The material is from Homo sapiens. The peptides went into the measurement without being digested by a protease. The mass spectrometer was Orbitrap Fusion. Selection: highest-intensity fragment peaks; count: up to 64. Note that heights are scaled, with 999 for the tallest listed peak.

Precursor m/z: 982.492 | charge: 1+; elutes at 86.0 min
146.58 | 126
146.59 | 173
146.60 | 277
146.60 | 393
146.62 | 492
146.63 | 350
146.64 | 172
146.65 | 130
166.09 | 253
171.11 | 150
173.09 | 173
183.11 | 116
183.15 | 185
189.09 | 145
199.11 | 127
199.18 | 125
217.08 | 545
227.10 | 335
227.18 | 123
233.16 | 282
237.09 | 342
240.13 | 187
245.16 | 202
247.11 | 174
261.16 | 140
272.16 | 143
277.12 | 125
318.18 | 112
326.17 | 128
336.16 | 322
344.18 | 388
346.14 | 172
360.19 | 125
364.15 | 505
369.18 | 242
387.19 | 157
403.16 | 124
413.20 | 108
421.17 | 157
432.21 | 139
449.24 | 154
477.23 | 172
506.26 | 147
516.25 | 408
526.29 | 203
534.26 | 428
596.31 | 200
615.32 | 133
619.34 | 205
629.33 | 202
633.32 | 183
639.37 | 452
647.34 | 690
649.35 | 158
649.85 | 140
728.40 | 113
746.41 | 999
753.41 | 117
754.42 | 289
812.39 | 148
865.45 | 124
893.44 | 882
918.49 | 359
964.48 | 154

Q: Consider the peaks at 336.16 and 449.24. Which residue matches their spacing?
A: The interval measures 113.08 and matches leucine or isoleucine (L/I), residue mass 113.08.

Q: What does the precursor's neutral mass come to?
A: Neutral mass: 981.485 Da; formula: (m/z − 1.00728) × 1.

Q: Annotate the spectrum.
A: 237.09 = y2, 336.16 = y3, 449.24 = y4, 596.31 = y5, 812.39 = y7, 171.11 = b2, 387.19 = b4, 534.26 = b5, 647.34 = b6, 746.41 = b7, 893.44 = b8, 173.09 = y2-CH4SO, 272.16 = y3-CH4SO, 369.18 = b4-H2O, 516.25 = b5-H2O, 629.33 = b6-H2O, 728.40 = b7-H2O, 506.26 = a5, 619.34 = a6, 865.45 = a8, 918.49 = p-CH4SO, 964.48 = p-H2O, 346.14 = int(SEF-H2O), 360.19 = int(IVM[+15.9949]), 364.15 = int(SEF), 477.23 = int(ISEF)

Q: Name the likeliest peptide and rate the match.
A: {"GISEFIVM[+15.9949]A": 0.99}